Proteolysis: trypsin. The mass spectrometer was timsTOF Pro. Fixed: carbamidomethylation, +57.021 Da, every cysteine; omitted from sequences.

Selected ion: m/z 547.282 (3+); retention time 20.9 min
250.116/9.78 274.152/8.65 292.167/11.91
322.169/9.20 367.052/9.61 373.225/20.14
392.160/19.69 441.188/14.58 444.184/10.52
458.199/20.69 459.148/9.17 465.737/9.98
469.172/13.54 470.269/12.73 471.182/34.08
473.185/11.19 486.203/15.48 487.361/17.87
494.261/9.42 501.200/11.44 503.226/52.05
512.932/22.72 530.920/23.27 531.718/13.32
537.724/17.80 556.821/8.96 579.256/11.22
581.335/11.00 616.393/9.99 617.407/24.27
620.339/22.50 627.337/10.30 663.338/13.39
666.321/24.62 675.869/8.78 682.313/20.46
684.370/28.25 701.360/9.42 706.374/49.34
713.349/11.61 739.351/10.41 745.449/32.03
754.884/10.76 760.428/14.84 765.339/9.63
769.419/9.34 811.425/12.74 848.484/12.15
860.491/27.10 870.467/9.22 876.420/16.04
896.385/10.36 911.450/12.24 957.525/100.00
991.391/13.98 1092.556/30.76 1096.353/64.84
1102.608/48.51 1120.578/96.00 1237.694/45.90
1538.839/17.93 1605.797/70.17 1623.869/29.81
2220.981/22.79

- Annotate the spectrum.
  487.361 y4, 616.393 y5 +E, 745.449 y6 +E, 373.225 y6²⁺, 957.525 y8 +PD, 1120.578 y9 +Y, 706.374 y11²⁺ +YK, 392.160 b3 +NNY, 470.269 y8-H2O²⁺, 754.884 y12-NH3²⁺, 503.226 b4-NH3

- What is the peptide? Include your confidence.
    NNYKYPDEELKVK, 0.99

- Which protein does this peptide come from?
  Hypothetical lipoprotein (Fjoh_0008, A5FP15), residues 90 to 102.

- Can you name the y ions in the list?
  y4, y5, y6, y8, y9 and y11.

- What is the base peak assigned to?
  The signal at m/z 957.525 is annotated y8: the last 8 residues (PDEELKVK), charge 1+.

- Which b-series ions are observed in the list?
  b3.